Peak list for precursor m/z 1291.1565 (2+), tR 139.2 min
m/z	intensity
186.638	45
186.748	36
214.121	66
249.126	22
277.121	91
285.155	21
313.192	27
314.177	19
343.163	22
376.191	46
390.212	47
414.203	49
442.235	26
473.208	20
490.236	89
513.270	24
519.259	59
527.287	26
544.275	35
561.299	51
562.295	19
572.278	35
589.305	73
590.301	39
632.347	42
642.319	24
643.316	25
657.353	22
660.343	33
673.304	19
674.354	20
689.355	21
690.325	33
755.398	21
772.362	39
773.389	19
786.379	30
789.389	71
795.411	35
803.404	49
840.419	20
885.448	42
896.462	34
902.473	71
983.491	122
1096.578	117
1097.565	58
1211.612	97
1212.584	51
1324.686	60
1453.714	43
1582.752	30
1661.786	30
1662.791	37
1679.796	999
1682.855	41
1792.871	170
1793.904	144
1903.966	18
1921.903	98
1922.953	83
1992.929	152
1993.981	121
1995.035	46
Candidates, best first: {"FEVNVAELPEEIDISTYIEQSR": "99%"}
Elemental formula: C114H177N27O41
Monoisotopic mass: 2580.2595 Da
Precursor error: +15.1 ppm
Intensity explained: 38%
Protein match: ATP-dependent RNA helicase DDX39A (DDX39A, O00148)
Taxon: Homo sapiens
Peak assignments: 390.212 is y3 +QSR | 519.259 is y4 +E | 632.347 is y5 +I | 795.411 is y6 +Y | 896.462 is y7 +T | 983.491 is y8 +S | 1096.578 is y9 +I | 1211.612 is y10 +D | 1324.686 is y11 +I | 1453.714 is y12 +E | 840.419 is y14^2+ +PE | 277.121 is b2 +FE | 376.191 is b3 +V | 490.236 is b4 +N | 589.305 is b5 +V | 660.343 is b6 +A | 789.389 is b7 +E | 902.473 is b8 +L | 1662.791 is y14-NH3 | 1903.966 is y16-H2O | 473.208 is b4-NH3 | 572.278 is b5-NH3 | 643.316 is b6-NH3 | 772.362 is b7-NH3 | 885.448 is b8-NH3 | 249.126 is a2 | 214.121 is internal VN | 313.192 is internal VNV | 314.177 is internal AEL | 343.163 is internal EVN | 414.203 is internal NVAE | 442.235 is internal EVNV

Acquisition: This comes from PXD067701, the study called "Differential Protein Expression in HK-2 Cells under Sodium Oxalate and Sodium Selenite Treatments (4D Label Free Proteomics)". Sample species: Homo sapiens. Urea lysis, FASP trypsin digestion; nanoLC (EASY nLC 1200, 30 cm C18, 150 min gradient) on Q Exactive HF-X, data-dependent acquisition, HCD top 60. The sample: strain: HK-2; material: cells. Proteolytic enzyme: trypsin. Acquired with HCD fragmentation.